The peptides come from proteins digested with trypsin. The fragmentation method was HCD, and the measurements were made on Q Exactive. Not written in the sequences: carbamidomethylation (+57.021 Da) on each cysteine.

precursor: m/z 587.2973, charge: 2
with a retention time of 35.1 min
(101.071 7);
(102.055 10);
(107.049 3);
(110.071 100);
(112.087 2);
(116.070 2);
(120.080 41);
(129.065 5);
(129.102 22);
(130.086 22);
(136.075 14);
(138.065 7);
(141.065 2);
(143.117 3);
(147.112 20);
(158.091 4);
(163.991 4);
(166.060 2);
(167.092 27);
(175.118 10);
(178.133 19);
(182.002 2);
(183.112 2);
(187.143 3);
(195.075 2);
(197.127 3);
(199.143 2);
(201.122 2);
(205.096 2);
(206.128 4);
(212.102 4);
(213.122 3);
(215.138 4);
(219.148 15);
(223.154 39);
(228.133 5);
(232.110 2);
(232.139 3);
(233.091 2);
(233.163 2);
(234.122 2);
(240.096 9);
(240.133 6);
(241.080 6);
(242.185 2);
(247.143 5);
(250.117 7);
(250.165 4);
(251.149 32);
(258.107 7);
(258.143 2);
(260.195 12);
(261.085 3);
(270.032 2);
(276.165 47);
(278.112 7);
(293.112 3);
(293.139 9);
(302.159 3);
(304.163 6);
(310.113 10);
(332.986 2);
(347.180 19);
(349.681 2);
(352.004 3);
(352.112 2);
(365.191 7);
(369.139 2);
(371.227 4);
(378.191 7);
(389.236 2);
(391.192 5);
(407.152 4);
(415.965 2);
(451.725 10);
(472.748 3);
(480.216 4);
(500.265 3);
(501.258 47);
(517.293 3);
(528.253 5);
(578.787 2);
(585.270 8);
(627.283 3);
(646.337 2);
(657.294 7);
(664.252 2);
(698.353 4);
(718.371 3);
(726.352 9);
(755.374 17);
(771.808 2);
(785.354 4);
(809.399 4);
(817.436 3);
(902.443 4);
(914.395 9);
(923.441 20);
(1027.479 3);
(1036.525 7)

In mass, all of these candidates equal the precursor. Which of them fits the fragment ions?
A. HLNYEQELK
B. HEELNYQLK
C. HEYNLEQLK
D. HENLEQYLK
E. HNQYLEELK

Answer: A
For the b and y ions, the match counts are 15 for A, 6 for B, 7 for C, 6 for D and 7 for E.

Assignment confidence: secure
Interpreted peaks: 101.07 = immonium Q, 102.06 = immonium E, 110.07 = immonium H, 129.10 = y1-H2O, 130.09 = y1-NH3, 136.08 = immonium Y, 147.11 = y1, 223.15 = a2, 242.19 = y2-H2O, 251.15 = b2, 260.20 = y2, 347.18 = b3-H2O, 365.19 = b3, 371.23 = y3-H2O, 389.24 = y3, 407.15 = internal NYE, 500.27 = y4-NH3, 517.29 = y4, 528.25 = b4, 578.79 = precursor-NH3^2, 646.34 = y5, 657.29 = b5, 785.35 = b6, 809.40 = y6, 914.40 = b7, 923.44 = y7, 1027.48 = b8, 1036.53 = y8